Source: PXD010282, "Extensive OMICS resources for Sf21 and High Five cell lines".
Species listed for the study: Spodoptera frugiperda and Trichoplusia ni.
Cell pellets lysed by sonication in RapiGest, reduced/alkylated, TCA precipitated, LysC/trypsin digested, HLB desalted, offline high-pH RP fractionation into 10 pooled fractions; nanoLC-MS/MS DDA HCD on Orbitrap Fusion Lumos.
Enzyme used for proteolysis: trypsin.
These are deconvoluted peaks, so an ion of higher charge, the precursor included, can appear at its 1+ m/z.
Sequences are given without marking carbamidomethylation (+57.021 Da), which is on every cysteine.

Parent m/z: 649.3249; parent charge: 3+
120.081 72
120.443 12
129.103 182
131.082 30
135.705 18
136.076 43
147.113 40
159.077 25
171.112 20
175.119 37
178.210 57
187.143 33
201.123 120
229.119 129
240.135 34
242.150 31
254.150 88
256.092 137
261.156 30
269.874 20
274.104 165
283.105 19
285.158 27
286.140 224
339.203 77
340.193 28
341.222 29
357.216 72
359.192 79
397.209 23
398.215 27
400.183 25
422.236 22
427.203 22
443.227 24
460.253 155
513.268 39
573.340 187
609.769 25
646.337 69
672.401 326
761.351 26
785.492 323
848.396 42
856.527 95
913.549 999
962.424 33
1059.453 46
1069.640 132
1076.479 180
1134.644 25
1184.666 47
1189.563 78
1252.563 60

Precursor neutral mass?
Take the m/z, subtract 1.00728, multiply what remains by 3, and you get 1944.953 Da.

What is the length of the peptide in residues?
It contains 18 residues.

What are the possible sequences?
ASDIVGTLINNSN[Deamidated]TFHNK
Certainty: 98%

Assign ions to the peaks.
y1-H2O at 129.103; y9 at 1076.479; b3 at 274.104; b3-H2O at 256.092; y10 at 1189.563; immonium F at 120.081; y5 at 646.337; y9-NH3 at 1059.453; y7 at 848.396; y1 at 147.113; y2++ at 131.082; y2 at 261.156; y3 at 398.215; b2 at 159.077

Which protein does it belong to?
tRNA (adenine(58)-N(1))-methyltransferase non-catalytic subunit TRM6 (LOC113492606, A0A7E5VCB6, Trichoplusia ni), residues 116 to 133.

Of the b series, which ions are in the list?
b2 and b3.

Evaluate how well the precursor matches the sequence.
Using the theoretical m/z of 649.3253, one obtains an error of -0.6 ppm.